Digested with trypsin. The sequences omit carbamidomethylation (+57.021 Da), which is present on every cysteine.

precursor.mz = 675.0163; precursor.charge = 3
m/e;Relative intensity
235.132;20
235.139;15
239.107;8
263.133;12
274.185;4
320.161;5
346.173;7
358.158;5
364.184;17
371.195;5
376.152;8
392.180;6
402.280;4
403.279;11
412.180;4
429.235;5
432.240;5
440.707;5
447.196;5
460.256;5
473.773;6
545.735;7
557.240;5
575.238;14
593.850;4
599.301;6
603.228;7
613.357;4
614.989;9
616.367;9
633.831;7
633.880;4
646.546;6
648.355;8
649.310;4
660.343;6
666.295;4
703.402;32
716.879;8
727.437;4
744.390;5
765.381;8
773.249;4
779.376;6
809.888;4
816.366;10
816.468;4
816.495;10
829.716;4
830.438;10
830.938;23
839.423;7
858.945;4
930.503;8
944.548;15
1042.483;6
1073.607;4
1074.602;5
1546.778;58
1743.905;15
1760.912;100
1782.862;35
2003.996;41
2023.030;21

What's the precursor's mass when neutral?
2022.027 Da, i.e. (m/z − 1.00728) × 3.

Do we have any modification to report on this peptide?
No reportable modification.

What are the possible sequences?
YVTLNMDLEQLSDVKVR (near certain, 99%)

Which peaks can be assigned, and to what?
y2 274.185; y3 402.280; y5 616.367; y6 703.402; y7 816.495; y8 944.548; y9 1073.607; y10(2+) 593.850; y12(2+) 716.879; y13 1546.778; y14(2+) 830.438; y15 1760.912; y16(2+) 930.503; b3 364.184; y13-17(2+) 765.381; y15-17 1743.905; b3-18 346.173; precursor 2023.030; int DLE 358.158; y9 isotope 1074.602

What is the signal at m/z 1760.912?
The signal at m/z 1760.912 corresponds to y15, namely the last 15 residues (TLNMDLEQLSDVKVR), charge 1+.

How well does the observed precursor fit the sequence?
The calculated m/z is 675.0225, so the error is -9.1 ppm.

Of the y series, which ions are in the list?
y2, y3, y5, y6, y7, y8, y9, y10, y12, y13, y14, y15 and y16.